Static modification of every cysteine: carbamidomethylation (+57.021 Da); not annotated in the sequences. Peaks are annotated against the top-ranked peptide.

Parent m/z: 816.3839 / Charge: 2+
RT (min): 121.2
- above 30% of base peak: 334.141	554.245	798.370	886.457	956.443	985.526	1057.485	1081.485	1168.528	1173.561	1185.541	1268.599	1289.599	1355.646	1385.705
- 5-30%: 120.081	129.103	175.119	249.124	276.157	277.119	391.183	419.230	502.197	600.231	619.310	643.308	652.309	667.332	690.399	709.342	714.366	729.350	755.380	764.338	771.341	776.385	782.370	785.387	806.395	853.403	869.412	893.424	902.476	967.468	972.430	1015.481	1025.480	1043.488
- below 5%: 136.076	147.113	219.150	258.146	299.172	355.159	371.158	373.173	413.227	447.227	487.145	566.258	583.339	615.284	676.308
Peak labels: y1 +K at 147.113; y2 +E at 276.157; y3 +D at 391.183; y4 +Y at 554.245; y5 +L at 667.332; y6 +M at 798.370; y7 +A at 869.412; y8 +S at 956.443; y9 +T at 1057.485; y10 +Q at 1185.541; y12 +GL at 1355.646; b2 +FE at 277.119; b3 +G at 334.141; b4 +L at 447.227; y1-H2O at 129.103; y2-H2O at 258.146; y3-H2O at 373.173; y10-NH3 at 1168.528; a2 at 249.124; a4 at 419.230; int(GLQ) at 299.172; imm. F at 120.081; imm. Y at 136.076
Best hit: FEGLQTSAMLYDEK (near certain, 99%)
PTMs: none; Chemical formula: C72H110N16O25S; Monoisotopic mass: 1630.7549 Da; Precursor error: -1.0 ppm; Bond coverage: 12 of 13; Neutral mass: 1630.753 Da; Stretches of unproven order: F1-E2

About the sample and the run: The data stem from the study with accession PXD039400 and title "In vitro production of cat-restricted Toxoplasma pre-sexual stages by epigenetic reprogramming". Organisms in this study: Homo sapiens and Toxoplasma gondii RH. Recorded for this sample: strain: RH AP2XII-1 mAID / AP2XI-2 mAID; material: infected human foreskin fibroblast cells; genotype: AP2XII-1 and AP2XI-2 conditional double knockdown (auxin-inducible degron); treatment: indole-3-acetic acid (AP2 depletion); time: 48 h; medium: DMEM with 10% fetal bovine serum. The proteins underwent trypsin digestion. Measured on Q Exactive HF.